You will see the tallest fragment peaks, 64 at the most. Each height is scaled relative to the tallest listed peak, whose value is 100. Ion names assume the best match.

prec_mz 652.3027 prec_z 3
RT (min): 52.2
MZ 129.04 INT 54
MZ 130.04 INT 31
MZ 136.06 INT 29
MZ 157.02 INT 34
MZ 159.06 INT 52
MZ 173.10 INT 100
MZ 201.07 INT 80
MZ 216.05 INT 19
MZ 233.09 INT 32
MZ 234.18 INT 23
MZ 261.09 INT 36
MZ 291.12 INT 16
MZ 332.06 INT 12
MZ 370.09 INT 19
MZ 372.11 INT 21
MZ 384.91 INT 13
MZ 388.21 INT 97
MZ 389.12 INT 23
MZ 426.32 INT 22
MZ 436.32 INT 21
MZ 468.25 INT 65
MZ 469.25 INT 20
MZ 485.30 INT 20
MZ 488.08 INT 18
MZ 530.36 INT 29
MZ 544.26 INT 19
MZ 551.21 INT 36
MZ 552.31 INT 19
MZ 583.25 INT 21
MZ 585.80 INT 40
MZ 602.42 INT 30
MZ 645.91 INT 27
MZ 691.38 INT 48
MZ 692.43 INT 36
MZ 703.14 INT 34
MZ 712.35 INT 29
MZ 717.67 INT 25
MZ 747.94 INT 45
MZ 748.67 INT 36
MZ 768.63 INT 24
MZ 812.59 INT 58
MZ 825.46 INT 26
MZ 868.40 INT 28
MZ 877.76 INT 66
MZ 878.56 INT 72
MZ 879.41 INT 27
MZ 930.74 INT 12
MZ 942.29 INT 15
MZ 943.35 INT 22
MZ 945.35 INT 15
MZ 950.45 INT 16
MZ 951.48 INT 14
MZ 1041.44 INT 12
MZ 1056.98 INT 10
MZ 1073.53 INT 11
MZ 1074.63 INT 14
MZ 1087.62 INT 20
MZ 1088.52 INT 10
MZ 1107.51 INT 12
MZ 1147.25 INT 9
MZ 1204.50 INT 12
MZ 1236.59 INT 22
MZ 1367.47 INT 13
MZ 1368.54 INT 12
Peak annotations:
291.12	y(3) +GSK
388.21	y(4) +P
551.21	y(5) +Y
868.40	y(7) +WM
691.38	y(11) 2+
747.94	y(12) 2+ +I
812.59	y(13) 2+ +E
877.76	y(14) 2+ +M
585.80	y(14) 3+
942.29	y(15) 2+ +E
201.07	b(2) +AE
332.06	b(3) +M
950.45	b(8)
1087.62	b(9) +H
544.26	b(9) 2+
703.14	b(11) 2+ +WM
129.04	y(1)-H2O
216.05	y(2)-H2O
173.10	a(2)
136.06	imm. Y
159.06	imm. W
389.12	y(4) 13C
1088.52	b(9) 13C
Plausible peptides:
* AEMEIGRYHWMYPGSK 99%
Molecular formula: C88H127N23O24S2; Error: -0.2 ppm; Intensity explained: 49%; Backbone bonds with an ion: 10 of 15; Protein match: Neuronal membrane glycoprotein M6-b (Gpm6b, P35803); Protein's organism: Mus musculus; Order not shown by the fragments: G6-Y8, W10-M11, G14-K16

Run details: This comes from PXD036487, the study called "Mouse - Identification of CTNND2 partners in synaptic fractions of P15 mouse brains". The sample under study is from Mus musculus. Sample conditions: strain: Swiss; material: brain synaptic membrane fraction; time: postnatal day 15. Protein digestion was performed with trypsin. Acquired on Orbitrap Fusion with HCD. MS2 resolution: low (0.5 m/z tolerance).